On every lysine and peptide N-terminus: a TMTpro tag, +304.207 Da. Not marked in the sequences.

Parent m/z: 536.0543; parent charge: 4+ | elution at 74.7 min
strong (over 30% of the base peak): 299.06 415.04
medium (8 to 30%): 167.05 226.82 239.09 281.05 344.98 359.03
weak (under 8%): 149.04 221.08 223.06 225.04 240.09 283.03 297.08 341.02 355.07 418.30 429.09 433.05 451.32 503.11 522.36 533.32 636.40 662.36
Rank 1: IDQ(+0.98)LSSDVQTLNAK
Reliability: fair, 75%
Lower-ranked matches: none in contention
Neutral mass: 2140.188 Da
Peak assignments: 418.30 [b1], 451.32 [y1], 522.36 [y2], 533.32 [b2], 636.40 [y3], 662.36 [b3]

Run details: The peptides come from proteins digested with trypsin. The spectra were recorded on Orbitrap Fusion Lumos.